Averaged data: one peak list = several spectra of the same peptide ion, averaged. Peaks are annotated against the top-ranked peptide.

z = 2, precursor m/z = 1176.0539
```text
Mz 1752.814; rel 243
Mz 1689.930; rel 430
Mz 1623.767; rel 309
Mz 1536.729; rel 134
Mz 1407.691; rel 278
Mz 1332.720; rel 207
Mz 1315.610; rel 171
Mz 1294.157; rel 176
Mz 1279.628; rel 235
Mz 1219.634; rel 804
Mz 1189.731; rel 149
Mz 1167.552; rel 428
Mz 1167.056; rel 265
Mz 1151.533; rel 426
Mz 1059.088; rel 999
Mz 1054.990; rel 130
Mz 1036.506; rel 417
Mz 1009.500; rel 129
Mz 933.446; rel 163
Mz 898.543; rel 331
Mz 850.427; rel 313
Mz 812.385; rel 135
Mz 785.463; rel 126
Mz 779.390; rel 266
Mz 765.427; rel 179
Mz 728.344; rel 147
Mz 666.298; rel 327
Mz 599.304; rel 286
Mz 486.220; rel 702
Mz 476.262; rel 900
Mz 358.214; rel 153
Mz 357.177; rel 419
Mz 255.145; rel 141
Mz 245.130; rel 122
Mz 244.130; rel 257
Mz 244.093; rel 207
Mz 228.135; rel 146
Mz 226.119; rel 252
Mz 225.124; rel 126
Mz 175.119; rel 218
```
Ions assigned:
175.12: y1
779.39: y6
850.43: y7
1036.51: y8
1151.53: y9
1279.63: y10
1407.69: y11
1536.73: y12
1623.77: y13
812.39: y13²⁺
1752.81: y14
933.45: y15²⁺
1054.99: y17²⁺
357.18: b3
486.22: b4
599.30: b5
728.34: b6
1315.61: b11
225.12: b2-H2O
1167.06: prec-H2O²⁺
228.14: internal-IN
244.09: internal-NE
244.13: internal-KD
245.13: internal-ML
1167.55: prec-H2O²⁺ isotope
Sequence: (+42.01)-SINELESEQKDWALSMLC(+57.02)R
Confidence: near certain
Theoretical neutral mass: 2350.0933 Da; Intensity explained: 55%; Residues the ladder does not order: S1-I2, L14-C18

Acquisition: Origin (species): Escherichia coli. The method of fragmentation was HCD.